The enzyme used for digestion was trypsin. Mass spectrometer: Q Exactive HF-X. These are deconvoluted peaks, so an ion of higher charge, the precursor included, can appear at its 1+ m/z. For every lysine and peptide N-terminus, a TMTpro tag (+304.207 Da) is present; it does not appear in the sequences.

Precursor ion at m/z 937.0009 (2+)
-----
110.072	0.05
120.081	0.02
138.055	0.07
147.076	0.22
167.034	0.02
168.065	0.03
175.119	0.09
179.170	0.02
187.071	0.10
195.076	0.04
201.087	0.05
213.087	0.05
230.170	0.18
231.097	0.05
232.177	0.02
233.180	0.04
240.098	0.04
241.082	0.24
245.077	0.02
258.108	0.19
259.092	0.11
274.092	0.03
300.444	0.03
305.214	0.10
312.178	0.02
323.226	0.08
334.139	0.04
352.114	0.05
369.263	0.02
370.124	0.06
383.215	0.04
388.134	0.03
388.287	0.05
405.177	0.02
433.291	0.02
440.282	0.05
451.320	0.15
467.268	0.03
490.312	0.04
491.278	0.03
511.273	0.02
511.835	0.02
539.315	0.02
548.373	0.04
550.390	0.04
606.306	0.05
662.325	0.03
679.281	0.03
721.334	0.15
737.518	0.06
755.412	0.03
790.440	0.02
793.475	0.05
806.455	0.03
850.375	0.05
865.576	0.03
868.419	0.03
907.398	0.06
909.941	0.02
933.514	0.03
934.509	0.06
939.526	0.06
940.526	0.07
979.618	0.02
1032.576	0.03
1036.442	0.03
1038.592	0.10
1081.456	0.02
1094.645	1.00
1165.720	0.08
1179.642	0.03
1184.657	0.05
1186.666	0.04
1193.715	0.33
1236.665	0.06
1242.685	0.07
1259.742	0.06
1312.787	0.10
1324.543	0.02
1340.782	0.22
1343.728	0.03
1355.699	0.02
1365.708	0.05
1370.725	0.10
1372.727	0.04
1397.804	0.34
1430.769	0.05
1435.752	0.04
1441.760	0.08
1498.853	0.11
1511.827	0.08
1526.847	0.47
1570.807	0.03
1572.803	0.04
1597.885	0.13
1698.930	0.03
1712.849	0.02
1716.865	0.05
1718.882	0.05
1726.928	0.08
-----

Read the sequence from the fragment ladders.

Precursor: m/z 937.0009; charge: 2+; neutral mass: 1871.987 Da.

b series read N-terminus first; origin at a proton (1.007):
b1 737.518: +736.511 = K(+304.21) with the terminal +304.21
b2 865.576: +128.058 = Q
b3 979.618: +114.042 = N
b4 1094.645: +115.027 = D
b5 1193.715: +99.070 = V
b6 1340.782: +147.067 = F
b7 1397.804: +57.022 = G
b8 1526.847: +129.043 = E
b9 1597.885: +71.038 = A
b10 1726.928: +129.043 = E
From the final b ion to the full peptide (MH+, water subtracted): 128.06 = Q

Peptide match KQNDVFGEAEQ; calc. mass 1871.987 Da.

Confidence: secure
Peaks accounted for: immonium F (120.081), y1 (147.076), int GE (187.071), int EA (201.087), y2-H2O (258.108), y2-NH3 (259.092), intact tag (305.214), int FGE (334.139), int FGEA (405.177), b1 (737.518), b8-NH3(2+) (755.412), b9-H2O(2+) (790.440), b2 (865.576), b3 (979.618), b4 (1094.645), a5 (1165.720), b5 (1193.715), a6 (1312.787), b6 (1340.782), b7 (1397.804), a8 (1498.853), b8 (1526.847), b9 (1597.885), a10 (1698.930), b10 (1726.928)